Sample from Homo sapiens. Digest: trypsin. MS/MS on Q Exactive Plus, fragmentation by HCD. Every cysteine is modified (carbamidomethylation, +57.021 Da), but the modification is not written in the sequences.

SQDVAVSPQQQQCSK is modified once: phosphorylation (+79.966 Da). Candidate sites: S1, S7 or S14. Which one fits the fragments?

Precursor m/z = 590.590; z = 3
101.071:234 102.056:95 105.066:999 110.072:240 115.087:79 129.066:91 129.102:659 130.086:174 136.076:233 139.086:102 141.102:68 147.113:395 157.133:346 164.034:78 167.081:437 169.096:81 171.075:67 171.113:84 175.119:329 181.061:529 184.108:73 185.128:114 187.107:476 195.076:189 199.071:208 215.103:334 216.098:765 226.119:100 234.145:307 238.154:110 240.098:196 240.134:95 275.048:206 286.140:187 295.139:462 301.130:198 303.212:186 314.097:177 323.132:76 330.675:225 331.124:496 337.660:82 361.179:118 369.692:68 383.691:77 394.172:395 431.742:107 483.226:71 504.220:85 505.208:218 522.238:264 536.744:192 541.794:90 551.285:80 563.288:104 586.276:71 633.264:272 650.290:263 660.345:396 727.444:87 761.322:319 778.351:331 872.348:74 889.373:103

A modification at S7 accounts for b2 at 216.098 and b3 at 331.124, whereas one at S1 does not. Take y2 at 234.145, y3 at 394.172 and y6 at 778.351: this evidence fits S7 and not S14. The site is S7, that is, SQDVAVS(+79.97)PQQQQCSK.

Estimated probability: 99%
Assignments:
| m/z | ion |
|---|---|
| 101.071 | imm. Q |
| 129.102 | y1-H2O |
| 130.086 | y1-NH3 |
| 147.113 | y1 |
| 199.071 | b2-NH3 |
| 216.098 | b2 |
| 234.145 | y2 |
| 286.140 | internal-DVA |
| 314.097 | b3-NH3 |
| 331.124 | b3 |
| 394.172 | y3 |
| 504.220 | y4-H2O |
| 505.208 | y4-NH3 |
| 522.238 | y4 |
| 536.744 | y9-H3PO4^2 |
| 586.276 | y10-H3PO4^2 |
| 633.264 | y5-NH3 |
| 650.290 | y5 |
| 761.322 | y6-NH3 |
| 778.351 | y6 |